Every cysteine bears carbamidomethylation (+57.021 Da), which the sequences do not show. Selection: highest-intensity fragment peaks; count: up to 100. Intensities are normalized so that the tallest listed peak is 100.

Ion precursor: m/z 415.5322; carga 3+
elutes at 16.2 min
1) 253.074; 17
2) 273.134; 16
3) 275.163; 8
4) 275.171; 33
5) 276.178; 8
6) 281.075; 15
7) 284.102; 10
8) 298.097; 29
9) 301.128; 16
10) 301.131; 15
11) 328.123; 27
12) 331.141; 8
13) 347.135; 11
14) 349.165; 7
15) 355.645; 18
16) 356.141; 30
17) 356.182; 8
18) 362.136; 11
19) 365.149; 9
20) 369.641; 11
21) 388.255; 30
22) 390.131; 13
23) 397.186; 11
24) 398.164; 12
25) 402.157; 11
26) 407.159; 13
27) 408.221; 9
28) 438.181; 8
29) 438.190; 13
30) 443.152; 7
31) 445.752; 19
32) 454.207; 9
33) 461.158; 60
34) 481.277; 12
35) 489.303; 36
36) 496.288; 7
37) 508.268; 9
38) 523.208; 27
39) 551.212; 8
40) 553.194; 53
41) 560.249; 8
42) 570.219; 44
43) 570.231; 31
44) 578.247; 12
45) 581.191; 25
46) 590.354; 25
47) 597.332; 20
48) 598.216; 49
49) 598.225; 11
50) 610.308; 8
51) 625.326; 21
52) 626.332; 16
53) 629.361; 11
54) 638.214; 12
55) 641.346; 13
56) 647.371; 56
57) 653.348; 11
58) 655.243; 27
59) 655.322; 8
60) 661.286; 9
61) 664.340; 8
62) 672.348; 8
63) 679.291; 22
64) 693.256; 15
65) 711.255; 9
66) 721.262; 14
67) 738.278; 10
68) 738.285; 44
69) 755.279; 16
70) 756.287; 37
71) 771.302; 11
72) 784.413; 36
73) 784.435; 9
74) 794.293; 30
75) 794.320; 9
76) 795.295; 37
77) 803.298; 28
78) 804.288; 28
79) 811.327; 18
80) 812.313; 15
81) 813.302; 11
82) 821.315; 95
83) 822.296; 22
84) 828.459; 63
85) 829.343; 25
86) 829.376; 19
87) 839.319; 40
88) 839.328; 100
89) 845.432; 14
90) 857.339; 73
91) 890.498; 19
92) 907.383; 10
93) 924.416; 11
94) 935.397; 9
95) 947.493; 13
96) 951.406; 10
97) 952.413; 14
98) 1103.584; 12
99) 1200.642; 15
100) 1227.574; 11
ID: CHYHGTTIAGK - 0.99
Chemical formula: C53H81N17O16S; Theoretical neutral mass: 1243.5768 Da; Bonds covered: 7 of 10; Source protein: Peptidyl-prolyl cis-trans isomerase (D1631_15770, A0A3M7TJ13); Residues: 63-73; Taxon: Chryseobacterium nematophagum
Marked peaks: {"275.171": "y3", "388.255": "y4", "489.303": "y5", "590.354": "y6", "647.371": "y7", "784.435": "y8", "947.493": "y9", "298.097": "b2", "461.158": "b3", "598.216": "b4", "655.243": "b5", "328.123": "b5^2+", "756.287": "b6", "857.339": "b7", "629.361": "y7-H2O", "443.152": "b3-H2O", "738.278": "b6-H2O", "369.641": "b6-H2O^2+", "839.328": "b7-H2O", "952.413": "b8-H2O", "570.219": "a4", "829.343": "a7", "397.186": "HGTT internal", "438.190": "HYH internal"}

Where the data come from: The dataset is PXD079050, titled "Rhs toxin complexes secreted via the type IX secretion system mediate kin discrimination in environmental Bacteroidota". Source species: Chryseobacterium nematophagum. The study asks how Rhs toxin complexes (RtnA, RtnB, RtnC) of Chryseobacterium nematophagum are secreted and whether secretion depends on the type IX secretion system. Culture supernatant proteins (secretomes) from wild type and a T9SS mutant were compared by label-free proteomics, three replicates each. Recorded for this sample: material: culture supernatant (secreted proteins); time: overnight culture; extract: TCA precipitation. Proteins were subjected to digestion with trypsin. Run on timsTOF HT.